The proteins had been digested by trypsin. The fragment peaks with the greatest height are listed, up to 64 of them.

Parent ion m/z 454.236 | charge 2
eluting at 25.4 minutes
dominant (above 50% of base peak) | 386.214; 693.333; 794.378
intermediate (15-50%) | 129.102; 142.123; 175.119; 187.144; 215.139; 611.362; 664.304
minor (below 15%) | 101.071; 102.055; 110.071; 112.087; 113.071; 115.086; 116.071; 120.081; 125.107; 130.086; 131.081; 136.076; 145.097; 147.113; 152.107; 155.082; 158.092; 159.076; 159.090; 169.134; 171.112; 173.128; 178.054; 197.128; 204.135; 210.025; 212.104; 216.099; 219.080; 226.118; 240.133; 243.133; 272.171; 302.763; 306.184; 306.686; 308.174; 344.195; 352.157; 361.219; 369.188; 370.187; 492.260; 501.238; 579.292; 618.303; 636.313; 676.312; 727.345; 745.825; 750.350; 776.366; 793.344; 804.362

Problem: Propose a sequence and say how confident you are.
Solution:
1. ITGGSMSVR, 99%

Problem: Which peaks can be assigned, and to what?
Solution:
y1+ +R: 175.119
y3+ +SV: 361.219
y4+ +M: 492.260
y5+ +S: 579.292
y6+ +G: 636.313
y7+ +G: 693.333
y8+ +T: 794.378
b2+ +IT: 215.139
y1-NH3+: 158.092
y3-NH3+: 344.195
y6-H2O+: 618.303
y7-NH3+: 676.312
y8-H2O+: 776.366
b2-H2O+: 197.128
a2+: 187.144
int(TG-CO): 131.081
int(TG): 159.076
int(TGG): 216.099
int(SM): 219.080
imm R-NH3: 112.087

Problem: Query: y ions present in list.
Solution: y1, y3, y4, y5, y6, y7 and y8.

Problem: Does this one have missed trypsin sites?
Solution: Missed sites: 0.

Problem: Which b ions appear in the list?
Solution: b2.

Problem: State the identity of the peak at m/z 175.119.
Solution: m/z 175.119 is y1+: the last residue (R), charge 1+.